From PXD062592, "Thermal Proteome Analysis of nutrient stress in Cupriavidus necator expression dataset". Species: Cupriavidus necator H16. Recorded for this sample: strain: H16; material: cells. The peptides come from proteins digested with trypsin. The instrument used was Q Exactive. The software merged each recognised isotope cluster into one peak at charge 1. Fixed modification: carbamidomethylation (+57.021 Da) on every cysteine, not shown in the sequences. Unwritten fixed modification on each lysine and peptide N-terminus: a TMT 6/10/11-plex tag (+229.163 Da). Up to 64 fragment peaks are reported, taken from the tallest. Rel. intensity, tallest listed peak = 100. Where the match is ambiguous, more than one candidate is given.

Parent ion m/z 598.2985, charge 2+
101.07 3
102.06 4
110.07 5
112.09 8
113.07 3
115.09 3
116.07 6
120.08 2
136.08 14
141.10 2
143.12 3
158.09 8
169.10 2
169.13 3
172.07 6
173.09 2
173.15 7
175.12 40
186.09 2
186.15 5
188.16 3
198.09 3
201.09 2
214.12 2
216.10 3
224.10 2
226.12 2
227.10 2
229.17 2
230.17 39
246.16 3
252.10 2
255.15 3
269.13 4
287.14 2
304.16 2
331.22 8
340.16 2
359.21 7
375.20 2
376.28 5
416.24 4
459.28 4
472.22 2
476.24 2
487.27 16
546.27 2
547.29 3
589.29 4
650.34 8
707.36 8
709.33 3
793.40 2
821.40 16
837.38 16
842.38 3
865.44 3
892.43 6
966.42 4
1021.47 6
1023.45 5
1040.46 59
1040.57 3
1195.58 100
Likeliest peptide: EGAYGNAER [99%]
Cleavages seen: 8 of 8; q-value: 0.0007; From protein: Periplasmic nitrate reductase (napA, P39185); Protein positions: 535-543; Taxon: Cupriavidus necator; Measured neutral mass: 1194.582 Da; Stretches of unproven order: none
Marked peaks: 175.12 -> y1, 230.17 -> intact tag, 837.38 -> y8, 487.27 -> b3, 821.40 -> b6, 136.08 -> imm. Y, 707.36 -> b5, 158.09 -> y1-17, 650.34 -> b4, 112.09 -> imm. R-17, 331.22 -> a1, 359.21 -> b1, 892.43 -> b7, 416.24 -> b2, 459.28 -> a3, 102.06 -> imm. E, 709.33 -> y6, 304.16 -> y2, 546.27 -> y5, 287.14 -> y2-17, 375.20 -> y3, 472.22 -> y4-17